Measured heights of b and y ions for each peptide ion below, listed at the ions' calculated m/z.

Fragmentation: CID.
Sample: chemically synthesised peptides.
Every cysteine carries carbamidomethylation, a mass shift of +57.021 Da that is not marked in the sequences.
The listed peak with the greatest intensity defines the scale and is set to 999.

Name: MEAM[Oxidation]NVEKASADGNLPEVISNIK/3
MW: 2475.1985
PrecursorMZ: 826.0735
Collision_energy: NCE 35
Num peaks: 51
260.197 7 y2
261.090 20 b2
332.127 8 b3
337.216 7 y6++
374.240 24 y3
450.263 159 y8++
461.272 159 y4
475.210 22 b8++
479.163 27 b4
506.806 35 y9++
510.728 28 b9++
554.244 38 b10++
574.356 117 y5
592.338 21 y11++
593.206 52 b5
647.276 102 b12++
673.424 139 y6
675.787 100 b13++
685.370 75 y13++
692.274 92 b6
732.808 182 b14++
764.404 154 y15++
789.350 596 b15++
802.467 254 y7
821.317 3 b7
828.452 3 y16++
837.877 37 b16++
892.973 89 y17++
899.520 999 y8
902.398 122 b17++
942.507 57 y18++
949.412 28 b8
951.932 95 b18++
1008.474 159 b19++
1012.604 153 y9
1020.449 56 b9
1051.990 40 b20++
1107.481 46 b10
1108.565 103 y21++
1109.012 103 b21++
1126.647 79 y10
1165.554 93 b22++
1178.518 51 b11
1183.668 98 y11
1293.545 39 b12
1298.695 43 y12
1350.566 24 b13
1369.732 20 y13
1456.764 5 y14
1464.609 16 b14
1577.693 32 b15

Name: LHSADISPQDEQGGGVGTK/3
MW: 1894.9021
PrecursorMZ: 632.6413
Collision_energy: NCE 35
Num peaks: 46
205.113 4 b4++
231.140 20 y5++
248.160 22 y2
251.150 19 b2
288.161 20 y7++
305.182 120 y3
338.182 15 b3
352.190 9 y8++
362.685 19 b7++
404.250 34 y4
409.219 20 b4
411.211 31 b8++
416.712 11 y9++
461.272 54 y5
474.225 72 y10++
475.241 60 b9++
518.293 67 y6
524.246 86 b5
532.754 75 b10++
538.254 42 y11++
575.315 287 y7
586.781 999 y12++
597.275 226 b11++
630.297 1 y13++
637.330 82 b6
661.305 327 b12++
686.839 50 y14++
703.373 336 y8
718.326 39 b14++
724.362 525 b7
744.352 14 y15++
746.837 34 b15++
779.871 22 y16++
821.415 10 b8
823.387 41 y17++
824.882 23 b17++
832.416 66 y9
875.406 78 b18++
891.916 42 y18++
947.443 111 y10
949.474 97 b9
1064.501 27 b10
1075.501 14 y11
1172.554 22 y12
1193.543 10 b11
1321.602 3 b12

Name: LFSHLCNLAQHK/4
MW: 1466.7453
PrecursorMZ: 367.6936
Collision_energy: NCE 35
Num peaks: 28
147.113 6 y1
199.455 1 y5+++
242.137 6 y4++
243.129 14 b4++
261.160 48 b2
284.172 6 y2
298.679 8 y5++
299.671 3 b5++
328.508 23 y8+++
374.194 41 y9+++
403.205 587 y10+++
412.230 51 y3
435.716 26 y7++
436.708 40 b7++
441.221 26 b11+++
452.228 999 y11+++
483.267 58 y4
485.251 16 b4
492.258 46 y8++
493.250 55 b8++
528.768 2 b9++
560.788 32 y9++
596.352 1 y5
598.335 1 b5
710.394 1 y6
758.365 1 b6
872.408 7 b7
985.492 1 b8

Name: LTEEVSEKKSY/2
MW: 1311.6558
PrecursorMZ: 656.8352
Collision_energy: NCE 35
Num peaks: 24
215.139 75 b2
269.113 257 y2
344.182 64 b3
371.193 16 y6++
397.208 246 y3
420.727 39 y7++
473.224 414 b4
485.248 94 y8++
522.782 184 b9++
525.303 426 y4
549.769 586 y9++
566.298 999 b10++
572.293 196 b5
600.293 659 y10++
659.325 34 b6
741.378 813 y6
788.367 135 b7
840.446 408 y7
916.462 112 b8
969.489 346 y8
1044.557 652 b9
1098.531 284 y9
1131.589 16 b10
1199.579 19 y10

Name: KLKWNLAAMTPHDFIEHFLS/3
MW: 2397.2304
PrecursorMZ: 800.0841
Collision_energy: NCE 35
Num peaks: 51
242.186 17 b2
252.134 2 y4++
366.202 21 y3
370.281 33 b3
373.198 11 y6++
392.247 10 b6++
463.285 17 b8++
503.261 65 y4
504.245 25 y8++
556.361 44 b4
572.775 69 y9++
579.329 93 b10++
621.301 133 y10++
632.304 73 y5
670.404 68 b5
671.825 51 y11++
696.384 117 b12++
737.345 48 y12++
745.388 114 y6
753.898 193 b13++
772.864 486 y13++
783.488 235 b6
808.382 19 y14++
827.432 67 b14++
854.525 72 b7
864.924 32 y15++
883.974 237 b15++
892.456 95 y7
921.946 37 y16++
925.562 66 b8
948.495 999 b16++
1007.483 121 y8
1014.985 167 y17++
1017.025 771 b17++
1056.602 121 b9
1079.033 92 y18++
1090.559 175 b18++
1135.575 146 y19++
1144.542 43 y9
1147.101 34 b19++
1157.650 240 b10
1241.595 175 y10
1254.703 7 b11
1342.643 33 y11
1391.762 3 b12
1473.683 11 y12
1506.789 1 b13
1544.720 9 y13
1615.757 5 y14
1653.857 1 b14
1766.941 1 b15

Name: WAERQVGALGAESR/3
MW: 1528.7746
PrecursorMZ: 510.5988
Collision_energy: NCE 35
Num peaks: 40
175.119 11 y1
196.100 1 y3++
231.619 5 y4++
258.124 26 b2
260.130 11 y5++
262.151 108 y2
272.137 3 b4++
316.672 122 y6++
336.167 16 b5++
352.190 13 y7++
380.701 13 y8++
385.701 85 b6++
387.166 19 b3
391.194 106 y3
414.212 55 b7++
430.235 13 y9++
449.730 234 b8++
462.231 185 y4
494.265 9 y10++
506.272 4 b9++
519.252 999 y5
534.783 68 b10++
543.267 17 b4
570.301 74 b11++
572.315 31 y11++
632.336 165 y6
634.823 35 b12++
636.836 104 y12++
671.326 118 b5
672.355 134 y13++
678.339 15 b13++
703.373 40 y7
760.395 110 y8
770.394 28 b6
827.416 20 b7
859.463 6 y9
898.453 134 b8
987.522 1 y10
1011.537 8 b9
1068.558 1 b10